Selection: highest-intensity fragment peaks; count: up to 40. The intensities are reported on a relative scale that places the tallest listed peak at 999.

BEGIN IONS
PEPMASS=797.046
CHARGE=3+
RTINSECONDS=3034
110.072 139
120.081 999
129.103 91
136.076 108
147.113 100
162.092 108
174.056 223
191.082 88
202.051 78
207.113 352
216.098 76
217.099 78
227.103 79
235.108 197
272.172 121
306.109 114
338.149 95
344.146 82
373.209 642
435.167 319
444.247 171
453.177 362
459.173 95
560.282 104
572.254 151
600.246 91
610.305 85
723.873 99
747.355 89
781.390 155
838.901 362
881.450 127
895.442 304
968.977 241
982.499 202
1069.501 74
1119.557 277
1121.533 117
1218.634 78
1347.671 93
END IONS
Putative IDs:
- FSW[+31.9898]FIDDVEVHTAQTHAPEK: strong, 90%
Cleavages seen: 15 of 19 | Observed mass: 2388.116 Da
Peak annotations:
110.072	imm(H)
120.081	imm(F)
129.103	y1-18
147.113	y1
207.113	a2
217.099	b2-18
227.103	int. PE
235.108	b2
306.109	int. SW[+31.9898]
344.146	int. IDD
373.209	y3
435.167	b3-18
444.247	y4
453.177	b3
459.173	int. DDVE
560.282	y10^2+
572.254	a4
600.246	b4
723.873	y13^2+
781.390	y14^2+
838.901	y15^2+
881.450	y8
895.442	y16^2+
968.977	y17^2+
982.499	y9
1069.501	y18-17^2+
1119.557	y10
1121.533	y19^2+
1218.634	y11
1347.671	y12

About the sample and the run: Sample species: Homo sapiens. Protease for the digest: trypsin. Instrument = Q Exactive; fragmentation = HCD.